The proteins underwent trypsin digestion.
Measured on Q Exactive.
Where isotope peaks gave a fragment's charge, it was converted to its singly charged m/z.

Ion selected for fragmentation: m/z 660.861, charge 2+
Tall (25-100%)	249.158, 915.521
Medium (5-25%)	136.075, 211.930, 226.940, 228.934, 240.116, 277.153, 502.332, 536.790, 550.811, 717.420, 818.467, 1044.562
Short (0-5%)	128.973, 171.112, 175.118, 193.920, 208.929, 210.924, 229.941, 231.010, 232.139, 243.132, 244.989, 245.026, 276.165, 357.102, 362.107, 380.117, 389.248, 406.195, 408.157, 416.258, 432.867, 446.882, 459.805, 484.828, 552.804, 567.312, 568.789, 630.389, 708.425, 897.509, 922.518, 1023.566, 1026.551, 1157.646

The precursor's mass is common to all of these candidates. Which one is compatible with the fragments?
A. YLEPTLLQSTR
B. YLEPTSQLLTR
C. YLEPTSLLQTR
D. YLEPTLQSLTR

Answer: B
Ion matches (b and y): 9 for A, 12 for B, 10 for C and 10 for D.

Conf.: very strong
Interpreted peaks: y8 at 915.521, a2 at 249.158, y9 at 1044.562, b2 at 277.153, Imm-Y at 136.075, y7 at 818.467, y6 at 717.420, y4 at 502.332, y3 at 389.248, b3 at 406.195, y2 at 276.165, y1 at 175.118, y5 at 630.389, y9-H2O at 1026.551, int. LE at 243.132, y10 at 1157.646, y8-H2O at 897.509